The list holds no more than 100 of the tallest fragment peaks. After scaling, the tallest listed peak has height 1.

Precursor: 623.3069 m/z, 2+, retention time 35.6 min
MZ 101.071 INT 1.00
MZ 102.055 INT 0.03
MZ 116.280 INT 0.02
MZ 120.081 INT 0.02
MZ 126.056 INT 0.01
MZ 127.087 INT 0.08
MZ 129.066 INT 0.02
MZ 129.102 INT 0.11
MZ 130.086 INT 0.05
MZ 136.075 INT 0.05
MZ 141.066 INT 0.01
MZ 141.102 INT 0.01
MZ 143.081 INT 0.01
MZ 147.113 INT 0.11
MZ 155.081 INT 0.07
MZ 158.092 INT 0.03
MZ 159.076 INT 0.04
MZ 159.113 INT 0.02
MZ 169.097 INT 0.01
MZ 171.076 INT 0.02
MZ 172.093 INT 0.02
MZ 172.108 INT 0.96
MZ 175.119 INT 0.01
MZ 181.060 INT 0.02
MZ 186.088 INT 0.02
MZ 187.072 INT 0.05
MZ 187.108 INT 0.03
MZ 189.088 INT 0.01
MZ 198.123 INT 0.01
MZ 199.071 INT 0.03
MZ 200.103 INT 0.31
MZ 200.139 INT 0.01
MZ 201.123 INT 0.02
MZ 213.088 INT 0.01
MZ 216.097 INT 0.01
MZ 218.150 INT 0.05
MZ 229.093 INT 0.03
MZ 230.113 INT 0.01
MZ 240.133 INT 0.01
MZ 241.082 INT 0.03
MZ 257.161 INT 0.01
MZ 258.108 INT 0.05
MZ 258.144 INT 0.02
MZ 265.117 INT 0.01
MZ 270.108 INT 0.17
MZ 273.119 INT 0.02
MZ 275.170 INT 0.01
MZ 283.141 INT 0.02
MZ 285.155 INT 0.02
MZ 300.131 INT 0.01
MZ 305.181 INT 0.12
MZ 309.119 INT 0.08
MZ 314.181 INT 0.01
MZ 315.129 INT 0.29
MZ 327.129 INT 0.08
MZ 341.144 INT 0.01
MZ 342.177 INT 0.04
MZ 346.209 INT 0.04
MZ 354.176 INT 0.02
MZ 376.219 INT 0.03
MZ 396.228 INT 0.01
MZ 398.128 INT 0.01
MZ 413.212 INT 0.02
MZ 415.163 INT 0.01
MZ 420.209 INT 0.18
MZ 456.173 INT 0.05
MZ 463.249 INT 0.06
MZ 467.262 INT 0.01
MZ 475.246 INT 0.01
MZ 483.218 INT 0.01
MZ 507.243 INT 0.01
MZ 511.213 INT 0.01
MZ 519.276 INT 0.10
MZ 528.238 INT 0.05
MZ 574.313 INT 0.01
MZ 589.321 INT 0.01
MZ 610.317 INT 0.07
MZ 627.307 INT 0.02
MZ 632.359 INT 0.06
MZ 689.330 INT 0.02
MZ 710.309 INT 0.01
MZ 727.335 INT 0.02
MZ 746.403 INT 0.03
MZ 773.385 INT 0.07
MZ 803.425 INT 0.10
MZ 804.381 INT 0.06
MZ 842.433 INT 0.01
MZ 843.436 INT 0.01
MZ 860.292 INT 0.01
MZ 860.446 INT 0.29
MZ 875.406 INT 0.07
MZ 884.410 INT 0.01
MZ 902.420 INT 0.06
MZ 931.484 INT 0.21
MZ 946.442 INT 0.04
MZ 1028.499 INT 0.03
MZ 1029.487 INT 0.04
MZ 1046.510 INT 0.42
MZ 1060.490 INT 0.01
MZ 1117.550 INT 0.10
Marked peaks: 147.113: y1 +K, 218.150: y2 +A, 305.181: y3 +S, 420.209: y4 +D, 519.276: y5 +V, 632.359: y6 +L, 746.403: y7 +N, 803.425: y8 +G, 860.446: y9 +G, 931.484: y10 +A, 1046.510: y11 +D, 1117.550: y12 +A, 129.066: b1 +(+57.02)-A, 200.103: b2 +A, 315.129: b3 +D, 727.335: b8, 129.102: y1-H2O, 130.086: y1-NH3, 200.139: y2-H2O, 201.123: y2-NH3, 842.433: y9-H2O, 1028.499: y11-H2O, 1029.487: y11-NH3, 710.309: b8-NH3, 101.071: a1, 172.108: a2, 141.066: internal SA-H2O, 159.076: internal SA, 186.088: internal AGG, 187.072: internal AD, 229.093: internal GGN, 258.108: internal ADA, 285.155: internal GNL, 300.131: internal AGGN, 342.177: internal GGNL
Rank 1: (+57.02)-AADAGGNLVDSAK
Chance of being right: 75%
Next best: none close

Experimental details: Organism of origin: Chlorella vulgaris. Experimental condition: material: whole cells; treatment: spark discharge; extract: pellet; time: directly processed. Proteins were cut into peptides with trypsin. Run on Q Exactive, fragmented with HCD.